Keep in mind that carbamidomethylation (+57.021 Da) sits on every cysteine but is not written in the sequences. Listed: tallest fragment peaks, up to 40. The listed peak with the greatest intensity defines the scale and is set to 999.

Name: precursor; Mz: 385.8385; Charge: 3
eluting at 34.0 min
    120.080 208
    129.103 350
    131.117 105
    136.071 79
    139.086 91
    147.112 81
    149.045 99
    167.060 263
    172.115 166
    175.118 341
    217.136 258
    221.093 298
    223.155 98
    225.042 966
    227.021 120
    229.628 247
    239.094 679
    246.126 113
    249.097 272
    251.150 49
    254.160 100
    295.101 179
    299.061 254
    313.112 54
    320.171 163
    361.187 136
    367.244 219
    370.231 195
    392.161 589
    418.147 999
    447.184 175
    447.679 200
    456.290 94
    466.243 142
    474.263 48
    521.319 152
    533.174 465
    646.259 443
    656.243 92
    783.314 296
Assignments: 175.118 = y1, 217.136 = a2, 392.161 = y5^2, 418.147 = y2, 447.184 = y6-18^2, 447.679 = y6-17^2, 533.174 = y3, 646.259 = y4, 783.314 = y5
Putative IDs:
#1 MLQHIDY[Phospho]R - 99%
Precursor error: -0.6 ppm | Intensity explained: 38% | Cleavages seen: 5 of 7 | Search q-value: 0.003 | Order not fixed by the main ion series: M1-Q3

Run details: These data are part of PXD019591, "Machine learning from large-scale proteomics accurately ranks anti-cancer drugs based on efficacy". Species sampled: Homo sapiens. The sample: material: cancer cell line. The digesting enzyme was trypsin. The instrument used was Q Exactive Plus.